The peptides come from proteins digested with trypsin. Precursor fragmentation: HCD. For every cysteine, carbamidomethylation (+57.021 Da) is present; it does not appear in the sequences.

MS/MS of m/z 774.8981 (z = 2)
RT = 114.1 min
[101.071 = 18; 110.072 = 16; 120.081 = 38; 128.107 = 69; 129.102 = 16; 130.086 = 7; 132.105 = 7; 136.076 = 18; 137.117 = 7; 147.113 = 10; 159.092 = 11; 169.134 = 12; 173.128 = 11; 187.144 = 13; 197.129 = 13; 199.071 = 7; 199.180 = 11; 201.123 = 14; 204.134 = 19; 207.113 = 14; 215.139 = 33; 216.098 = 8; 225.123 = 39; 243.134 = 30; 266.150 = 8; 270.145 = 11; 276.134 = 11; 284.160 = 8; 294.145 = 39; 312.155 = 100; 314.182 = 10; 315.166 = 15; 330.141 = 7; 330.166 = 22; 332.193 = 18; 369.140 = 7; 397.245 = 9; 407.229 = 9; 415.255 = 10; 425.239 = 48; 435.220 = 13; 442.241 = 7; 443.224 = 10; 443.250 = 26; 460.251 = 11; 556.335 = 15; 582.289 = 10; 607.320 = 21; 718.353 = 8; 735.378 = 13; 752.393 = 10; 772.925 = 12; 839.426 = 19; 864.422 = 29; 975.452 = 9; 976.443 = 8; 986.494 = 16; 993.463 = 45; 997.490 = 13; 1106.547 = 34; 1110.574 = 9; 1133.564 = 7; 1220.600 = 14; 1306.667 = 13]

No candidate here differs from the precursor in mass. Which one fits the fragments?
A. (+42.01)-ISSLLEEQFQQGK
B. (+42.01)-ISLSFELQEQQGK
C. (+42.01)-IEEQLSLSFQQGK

A, that is, (+42.01)-ISSLLEEQFQQGK. Series b and y, matched ions: 14 for A, 8 for B and 5 for C.

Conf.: 99%
Peaks accounted for:
101.071 immonium Q
120.081 immonium F
128.107 a1
129.102 y1-H2O
130.086 y1-NH3
147.113 y1
173.128 int SL-CO
201.123 int SL
204.134 y2
215.139 a2
225.123 b2-H2O
243.134 b2
276.134 int QF
312.155 b3-H2O
314.182 y3-H2O
315.166 y3-NH3
330.166 b3
332.193 y3
415.255 a4
425.239 b4-H2O
442.241 y4-H2O
443.224 y4-NH3
443.250 b4
460.251 y4
556.335 b5
607.320 y5
718.353 y6-NH3
735.378 y6
864.422 y7
975.452 y8-H2O
976.443 y8-NH3
993.463 y8
1106.547 y9
1306.667 y11